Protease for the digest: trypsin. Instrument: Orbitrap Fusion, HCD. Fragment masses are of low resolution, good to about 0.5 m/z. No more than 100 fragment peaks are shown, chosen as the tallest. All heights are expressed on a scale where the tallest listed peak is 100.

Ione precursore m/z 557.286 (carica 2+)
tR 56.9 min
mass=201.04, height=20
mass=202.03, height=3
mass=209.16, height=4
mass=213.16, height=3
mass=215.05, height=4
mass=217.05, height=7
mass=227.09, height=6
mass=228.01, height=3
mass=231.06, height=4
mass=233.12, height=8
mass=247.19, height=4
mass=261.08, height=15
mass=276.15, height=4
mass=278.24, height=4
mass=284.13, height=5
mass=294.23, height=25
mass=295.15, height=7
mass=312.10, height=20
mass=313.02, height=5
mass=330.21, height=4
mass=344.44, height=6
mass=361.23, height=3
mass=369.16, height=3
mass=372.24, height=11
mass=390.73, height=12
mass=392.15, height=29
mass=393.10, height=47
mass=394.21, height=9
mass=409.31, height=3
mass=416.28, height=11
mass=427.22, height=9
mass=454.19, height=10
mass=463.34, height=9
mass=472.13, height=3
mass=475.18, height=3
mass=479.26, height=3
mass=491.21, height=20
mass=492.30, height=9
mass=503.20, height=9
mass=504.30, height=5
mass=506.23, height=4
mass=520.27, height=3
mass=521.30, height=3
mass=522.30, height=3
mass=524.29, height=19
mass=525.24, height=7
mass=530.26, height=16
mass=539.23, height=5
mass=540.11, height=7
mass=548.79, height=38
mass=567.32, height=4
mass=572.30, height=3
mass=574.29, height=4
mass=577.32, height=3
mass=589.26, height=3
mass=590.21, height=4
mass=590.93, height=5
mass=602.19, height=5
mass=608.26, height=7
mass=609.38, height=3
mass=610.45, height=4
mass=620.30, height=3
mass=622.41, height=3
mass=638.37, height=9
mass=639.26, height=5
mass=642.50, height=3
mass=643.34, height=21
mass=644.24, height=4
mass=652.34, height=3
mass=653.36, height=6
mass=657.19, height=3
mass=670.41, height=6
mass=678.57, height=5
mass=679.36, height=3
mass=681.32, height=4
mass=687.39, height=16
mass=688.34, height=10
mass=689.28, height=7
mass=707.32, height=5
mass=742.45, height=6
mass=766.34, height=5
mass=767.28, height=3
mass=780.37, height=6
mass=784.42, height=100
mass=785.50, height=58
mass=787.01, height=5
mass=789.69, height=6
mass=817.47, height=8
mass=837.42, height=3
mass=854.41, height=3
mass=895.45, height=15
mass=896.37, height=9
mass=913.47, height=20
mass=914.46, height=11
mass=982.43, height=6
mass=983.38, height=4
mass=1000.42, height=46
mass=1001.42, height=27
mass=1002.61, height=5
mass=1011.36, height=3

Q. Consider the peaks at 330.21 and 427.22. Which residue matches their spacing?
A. A difference of 97.01 is observed; it matches proline (P), residue mass 97.05.

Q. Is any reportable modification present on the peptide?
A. None to report.

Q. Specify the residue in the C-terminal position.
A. That is lysine (K).

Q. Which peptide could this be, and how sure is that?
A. LSEPYMVFK [99%]

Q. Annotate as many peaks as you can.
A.
y2	294.23
y4	524.29
y5	687.39
y6	784.42
y7	913.47
y8	1000.42
b2	201.04
b3	330.21
b4	427.22
b5	590.21
y2-H2O	276.15
y7-H2O	895.45
b3-H2O	312.10
b4-H2O	409.31
b5-H2O	572.30
y3 or y6++	393.10
y4 M+1	525.24
y6 M+1	785.50
y7-H2O M+1	896.37
y7 M+1	914.46
y8 M+1	1001.42

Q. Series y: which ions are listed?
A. y2, y4, y5, y6, y7 and y8.

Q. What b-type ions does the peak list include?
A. b2, b3, b4 and b5.